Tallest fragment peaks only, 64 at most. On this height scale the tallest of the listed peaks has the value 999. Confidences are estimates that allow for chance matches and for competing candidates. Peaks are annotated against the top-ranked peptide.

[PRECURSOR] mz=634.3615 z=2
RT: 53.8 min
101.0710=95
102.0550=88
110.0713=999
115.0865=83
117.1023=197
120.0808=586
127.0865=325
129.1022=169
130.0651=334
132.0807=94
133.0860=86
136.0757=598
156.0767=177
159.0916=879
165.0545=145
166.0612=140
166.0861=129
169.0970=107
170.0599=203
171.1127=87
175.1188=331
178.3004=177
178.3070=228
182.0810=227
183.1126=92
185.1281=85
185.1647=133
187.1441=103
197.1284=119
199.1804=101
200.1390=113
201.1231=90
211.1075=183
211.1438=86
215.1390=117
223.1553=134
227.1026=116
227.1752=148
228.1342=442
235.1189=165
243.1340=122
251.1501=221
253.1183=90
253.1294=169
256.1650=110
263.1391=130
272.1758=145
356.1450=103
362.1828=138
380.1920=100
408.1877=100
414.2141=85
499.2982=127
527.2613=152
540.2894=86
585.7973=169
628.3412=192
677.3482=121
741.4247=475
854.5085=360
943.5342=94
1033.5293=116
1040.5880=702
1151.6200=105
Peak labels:
y4 499.2982
y5 628.3412
y6 741.4247
y7 854.5085
y8 1040.5880
b2 228.1342
b3 414.2141
y9-NH3 1151.6200
b2-NH3 211.1075
a2 200.1390
Q immonium 101.0710
E immonium 102.0550
W immonium 159.0916
Potential peptides:
#1 VQWILENLRP	0.99
Modifications: none | Monoisotopic mass: 1266.7085 Da | Backbone bonds with an ion: 5 of 9 | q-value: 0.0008 | Measured neutral mass: 1266.708 Da | Peptide ends: one end was not made by the enzyme | Order not shown by the fragments: V1-Q2, N7-P10

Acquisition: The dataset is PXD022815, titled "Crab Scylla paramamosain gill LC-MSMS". Sampled organism(s): Scylla paramamosain. Proteolysis was carried out with trypsin. The peptide ions were fragmented by HCD; the mass spectrometer was Orbitrap Fusion Lumos.